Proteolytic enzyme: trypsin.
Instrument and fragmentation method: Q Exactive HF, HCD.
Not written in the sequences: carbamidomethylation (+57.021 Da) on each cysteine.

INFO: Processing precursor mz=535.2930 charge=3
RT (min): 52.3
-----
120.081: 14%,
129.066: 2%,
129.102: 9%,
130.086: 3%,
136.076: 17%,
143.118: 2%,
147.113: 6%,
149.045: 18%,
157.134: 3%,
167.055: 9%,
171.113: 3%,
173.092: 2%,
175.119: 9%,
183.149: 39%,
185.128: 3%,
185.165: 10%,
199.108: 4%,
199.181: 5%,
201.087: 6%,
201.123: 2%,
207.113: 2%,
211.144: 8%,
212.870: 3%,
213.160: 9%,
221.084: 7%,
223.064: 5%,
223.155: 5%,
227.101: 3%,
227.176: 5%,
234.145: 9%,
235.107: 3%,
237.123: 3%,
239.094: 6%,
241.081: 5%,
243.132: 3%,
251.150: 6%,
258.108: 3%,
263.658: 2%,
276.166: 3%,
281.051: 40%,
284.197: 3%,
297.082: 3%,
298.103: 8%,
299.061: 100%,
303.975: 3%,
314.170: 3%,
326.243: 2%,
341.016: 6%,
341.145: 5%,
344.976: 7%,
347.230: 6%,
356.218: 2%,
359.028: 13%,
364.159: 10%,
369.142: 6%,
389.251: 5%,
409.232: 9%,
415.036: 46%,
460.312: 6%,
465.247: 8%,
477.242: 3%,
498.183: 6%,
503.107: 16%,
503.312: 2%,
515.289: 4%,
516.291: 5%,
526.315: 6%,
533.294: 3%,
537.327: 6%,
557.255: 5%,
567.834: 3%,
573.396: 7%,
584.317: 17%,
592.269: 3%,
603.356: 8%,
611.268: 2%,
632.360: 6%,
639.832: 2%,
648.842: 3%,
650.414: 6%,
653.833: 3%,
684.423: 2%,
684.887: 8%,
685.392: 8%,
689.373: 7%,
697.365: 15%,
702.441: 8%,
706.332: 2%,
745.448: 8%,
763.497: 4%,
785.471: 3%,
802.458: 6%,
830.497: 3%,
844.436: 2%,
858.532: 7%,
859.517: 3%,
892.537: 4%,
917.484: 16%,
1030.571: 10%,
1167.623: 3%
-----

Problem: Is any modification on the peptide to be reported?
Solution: No, none.

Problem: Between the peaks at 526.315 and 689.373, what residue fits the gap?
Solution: The difference is 163.058, which corresponds to tyrosine (Y), residue mass 163.063.

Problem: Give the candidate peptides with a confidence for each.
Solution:
1. PIPEHIDIYHLTR | 98%

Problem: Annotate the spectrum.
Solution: 183.15 [a2] | 584.32 [y9++] | 136.08 [imm Y] | 917.48 [y7] | 697.37 [y11++] | 364.16 [internal-PEH] | 1030.57 [y8] | 175.12 [y1] | 465.25 [y11+++] | 211.14 [b2] | 689.37 [y5] | 526.32 [y4] | 802.46 [y6] | 389.25 [y3] | 592.27 [internal-PEHID] | 648.84 [y10++] | 1167.62 [y9] | 276.17 [y2] | 263.66 [y4++] | 639.83 [y10-H2O++]